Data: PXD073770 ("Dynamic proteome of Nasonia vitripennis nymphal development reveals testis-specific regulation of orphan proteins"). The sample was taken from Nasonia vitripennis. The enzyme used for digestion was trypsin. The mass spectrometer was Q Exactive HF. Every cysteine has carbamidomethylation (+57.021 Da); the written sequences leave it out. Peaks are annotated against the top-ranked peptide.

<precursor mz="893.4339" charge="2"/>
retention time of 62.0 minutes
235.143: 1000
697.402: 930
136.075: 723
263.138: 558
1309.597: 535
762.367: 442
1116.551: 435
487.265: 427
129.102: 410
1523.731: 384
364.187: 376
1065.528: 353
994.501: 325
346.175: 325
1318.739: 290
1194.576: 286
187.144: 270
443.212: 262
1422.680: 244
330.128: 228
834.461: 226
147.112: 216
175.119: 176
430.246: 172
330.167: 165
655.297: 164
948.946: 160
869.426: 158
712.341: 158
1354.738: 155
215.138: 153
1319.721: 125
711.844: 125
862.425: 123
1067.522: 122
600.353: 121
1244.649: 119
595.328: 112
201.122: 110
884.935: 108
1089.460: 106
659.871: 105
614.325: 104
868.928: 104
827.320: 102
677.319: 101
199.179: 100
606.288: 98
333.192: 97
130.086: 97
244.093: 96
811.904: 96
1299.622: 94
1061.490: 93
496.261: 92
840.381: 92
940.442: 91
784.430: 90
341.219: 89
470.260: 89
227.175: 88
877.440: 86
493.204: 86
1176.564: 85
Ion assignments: y1-H2O = 129.102; y1-NH3 = 130.086; immonium Y = 136.075; y1 = 147.112; internal TL-CO = 187.144; internal VT = 201.122; internal TL = 215.138; a2 = 235.143; b2 = 263.138; internal TLD = 330.167; y2 = 333.192; b3-H2O = 346.175; b3 = 364.187; y3 = 430.246; y4 = 487.265; y5 = 600.353; y11++ = 655.297; y6 = 697.402; y12++ = 711.844; y12++ 13C = 712.341; y13++ = 762.367; y14++ = 811.904; y7 = 834.461; y8 = 994.501; y9 = 1065.528; b9 = 1089.460; y10-H2O = 1176.564; y10 = 1194.576; y11 = 1309.597; y12 = 1422.680; y13 = 1523.731
Top hit: YVTLDEACHPLGPWK
Reliability: high, 99%
Mods: only the fixed ones
Monoisotopic mass: 1784.8556 Da
Precursor error: -1.3 ppm
Intensity explained: 69%
Bonds covered: 14 of 14
From protein: Deltamethrin resistance protein prag01 domain-containing protein (100113951, A0A7M7J6L8)
Position in protein: 32-46
Residues the ladder does not order: none